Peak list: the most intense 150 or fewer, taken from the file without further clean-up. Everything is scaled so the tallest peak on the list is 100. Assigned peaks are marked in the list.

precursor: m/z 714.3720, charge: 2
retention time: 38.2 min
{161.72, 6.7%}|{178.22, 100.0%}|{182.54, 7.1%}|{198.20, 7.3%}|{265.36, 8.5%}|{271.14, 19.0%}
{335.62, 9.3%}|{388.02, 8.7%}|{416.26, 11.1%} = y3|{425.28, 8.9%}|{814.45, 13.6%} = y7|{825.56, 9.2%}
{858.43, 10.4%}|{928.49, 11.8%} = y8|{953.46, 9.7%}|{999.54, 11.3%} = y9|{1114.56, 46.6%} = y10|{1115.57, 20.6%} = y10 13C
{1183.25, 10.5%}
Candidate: AK[GG]DANNGNLQLR
Estimated confidence: good
Mods: a diglycine remnant of ubiquitin on K2
Molecular formula: C57H98N22O21
Protein: Lupus La protein (SSB, P05455)

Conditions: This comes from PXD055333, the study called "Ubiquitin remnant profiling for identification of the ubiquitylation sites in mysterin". Sample source (organism): Homo sapiens. Digestion enzyme: trypsin. Data were collected with HCD fragmentation on Orbitrap Fusion Lumos.